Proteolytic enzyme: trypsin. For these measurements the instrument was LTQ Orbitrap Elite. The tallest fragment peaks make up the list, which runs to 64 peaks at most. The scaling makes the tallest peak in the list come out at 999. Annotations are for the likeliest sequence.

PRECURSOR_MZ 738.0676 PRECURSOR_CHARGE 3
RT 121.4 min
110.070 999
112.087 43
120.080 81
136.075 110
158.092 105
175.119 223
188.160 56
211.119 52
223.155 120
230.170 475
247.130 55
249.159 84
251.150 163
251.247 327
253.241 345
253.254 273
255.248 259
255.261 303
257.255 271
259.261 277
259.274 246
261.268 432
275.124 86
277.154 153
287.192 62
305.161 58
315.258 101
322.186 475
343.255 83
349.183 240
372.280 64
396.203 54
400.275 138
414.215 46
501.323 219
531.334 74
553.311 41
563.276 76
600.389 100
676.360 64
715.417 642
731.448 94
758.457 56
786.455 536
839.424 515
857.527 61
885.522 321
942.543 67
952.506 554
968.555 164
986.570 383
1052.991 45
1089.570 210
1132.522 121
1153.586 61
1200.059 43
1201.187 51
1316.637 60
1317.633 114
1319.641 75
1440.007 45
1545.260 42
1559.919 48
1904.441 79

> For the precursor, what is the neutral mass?
First m/z − 1.00728, then × 3: 2211.181 Da.

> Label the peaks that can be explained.
Imm-H: 110.07
b5: 715.42
y8: 952.51
b6: 786.46
y7: 839.42
whole tag: 230.17
b8: 986.57
b7: 885.52
y3: 349.18
y1: 175.12
b3: 501.32
y9: 1089.57
b8-H2O: 968.56
internal HL: 251.15
internal LY: 277.15
b2: 400.28
internal HL-CO: 223.16
Imm-Y: 136.08
y1-NH3: 158.09
b4: 600.39
internal HH: 275.12
internal LY-CO: 249.16
y5: 563.28
a2: 372.28
y6: 676.36
b1: 287.19
a7: 857.53
a6: 758.46
internal HH-CO: 247.13
internal HLY: 414.22
Imm-R-NH3: 112.09
b9-H2O++: 553.31

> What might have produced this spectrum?
(+229.16)-GITVDAVTHHLYIVDSSR
Reliability: confident

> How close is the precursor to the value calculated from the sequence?
Expected m/z 738.0690; deviation -1.9 ppm.

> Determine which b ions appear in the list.
b1, b2, b3, b4, b5, b6, b7 and b8.